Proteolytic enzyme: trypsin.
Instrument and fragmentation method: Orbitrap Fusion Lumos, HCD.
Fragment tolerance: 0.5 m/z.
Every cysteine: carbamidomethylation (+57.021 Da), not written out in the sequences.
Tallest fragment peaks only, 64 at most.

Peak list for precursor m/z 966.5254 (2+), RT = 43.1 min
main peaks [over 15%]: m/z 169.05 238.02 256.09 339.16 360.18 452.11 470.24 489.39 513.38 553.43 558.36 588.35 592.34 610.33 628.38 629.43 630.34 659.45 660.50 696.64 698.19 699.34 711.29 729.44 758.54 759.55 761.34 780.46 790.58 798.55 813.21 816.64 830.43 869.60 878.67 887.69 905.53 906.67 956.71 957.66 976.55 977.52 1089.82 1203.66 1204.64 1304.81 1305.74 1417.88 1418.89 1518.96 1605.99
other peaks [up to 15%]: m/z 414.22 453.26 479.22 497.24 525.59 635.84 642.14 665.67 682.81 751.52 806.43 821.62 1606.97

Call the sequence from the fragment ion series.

Precursor m/z 966.5254, charge 2+, neutral mass 1931.036 Da.

The y ladder begins at 19.018 (water plus a proton) and is read from the C-terminus:
y 360.18: +341.16 = an unresolved gap
y 489.39: +129.21 = E
y 588.35: +98.96 = V
y 659.45: +71.10 = A
y 758.54: +99.09 = V
y 905.53: +146.99 = F
y 976.55: +71.02 = A
y 1089.82: +113.27 = L/I
y 1203.66: +113.84 = N
y 1304.81: +101.15 = T
y 1417.88: +113.07 = L/I
y 1518.96: +101.08 = T
y 1605.99: +87.03 = S
Remainder from the last y ion to MH+: 326.05 = a gap consistent with Y + Y

Starting from a proton (1.007), the b series reads from the N-terminus:
b 256.09: +255.08 = a gap (could be R + V, in either order)
b 414.22: +158.13 = a gap (could be A + S, or G + T, in either order)
b 628.38: +214.16 = a gap (could be D + V, or L/I + T, in either order)
b 729.44: +101.06 = T
b 956.71: +227.27 = a gap (could be A + R, or K/Q + V, or L/I + N, in either order)

From b 256.09, y 1605.99 and the neutral mass: 70.97 = A

So far the sequence reads (255.08 Da)ASTLTNLAFVAVE(341.16 Da), with masses in place of the unread parts. Mass does not tell L from I, so L stands for either.

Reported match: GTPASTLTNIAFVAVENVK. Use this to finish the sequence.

GTP accounts for the 255.08 gap (calc. 255.122).
NVK accounts for the 341.16 gap (calc. 341.206).
Total: 1931.036 Da calculated, 1931.036 Da from the precursor.

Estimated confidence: high
Marked peaks: y3 +NVK at 360.18 | y4 +E at 489.39 | y5 +V at 588.35 | y6 +A at 659.45 | y7 +V at 758.54 | y8 +F at 905.53 | y9 +A at 976.55 | y10 +I at 1089.82 | y11 +N at 1203.66 | y12 +T at 1304.81 | y13 +L at 1417.88 | y14 +T at 1518.96 | y15 +S at 1605.99 | y17++ +PA at 887.69 | b3 +GTP at 256.09 | b5 +AS at 414.22 | b7 +TL at 628.38 | b8 +T at 729.44 | b10 +NI at 956.71 | y17-H2O++ at 878.67 | b3-H2O at 238.02 | b6-H2O at 497.24 | b7-H2O at 610.33 | b8-H2O at 711.29 | parent-H2O++ at 957.66 | y6 iso1 at 660.50 | y8 iso1 at 906.67 | y9 iso1 at 977.52 | y11 iso1 at 1204.64 | y12 iso1 at 1305.74 | y13 iso1 at 1418.89 | y15 iso1 at 1606.97